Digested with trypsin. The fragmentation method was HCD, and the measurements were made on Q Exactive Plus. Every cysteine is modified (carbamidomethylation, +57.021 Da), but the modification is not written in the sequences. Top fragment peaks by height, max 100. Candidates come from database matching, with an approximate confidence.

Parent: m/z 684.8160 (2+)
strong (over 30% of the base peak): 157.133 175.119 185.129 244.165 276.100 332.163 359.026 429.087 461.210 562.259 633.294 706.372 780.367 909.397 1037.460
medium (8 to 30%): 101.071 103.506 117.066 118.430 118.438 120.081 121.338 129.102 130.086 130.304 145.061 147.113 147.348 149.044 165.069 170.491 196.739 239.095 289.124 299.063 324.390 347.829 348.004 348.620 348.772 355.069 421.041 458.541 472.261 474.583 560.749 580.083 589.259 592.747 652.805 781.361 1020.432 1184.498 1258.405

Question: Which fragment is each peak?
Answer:
m/z 175.12: y(1) +R
m/z 461.21: y(5)
m/z 562.26: y(6) +T
m/z 633.29: y(7) +A
m/z 780.37: y(8) +F
m/z 909.40: y(9) +E
m/z 1037.46: y(10) +Q
m/z 1184.50: y(11) +M[+15.9949]
m/z 592.75: y(11)++
m/z 185.13: b(2) +AI
m/z 332.16: b(3) +M[+15.9949]
m/z 589.26: b(5) +QE
m/z 1020.43: y(10)-NH3
m/z 157.13: a(2)
m/z 276.10: internal M[+15.9949]Q
m/z 101.07: imm(Q)
m/z 120.08: imm(F)

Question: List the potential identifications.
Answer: AIM[+15.9949]QEFATGGGDR
Conf.: 99%
Also possible: none

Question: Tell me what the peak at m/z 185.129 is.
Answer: Ion b(2) is the peak at m/z 185.129: the first 2 residues (AI), charge 1+.

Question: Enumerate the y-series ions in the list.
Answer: y1, y5, y6, y7, y8, y9, y10 and y11.

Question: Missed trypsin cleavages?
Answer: No, none.

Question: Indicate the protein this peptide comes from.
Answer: Cytochrome P450 (AXG93_1630s1400, A0A176VT05), residues 271 to 283; number of other genes with the same peptide: 1.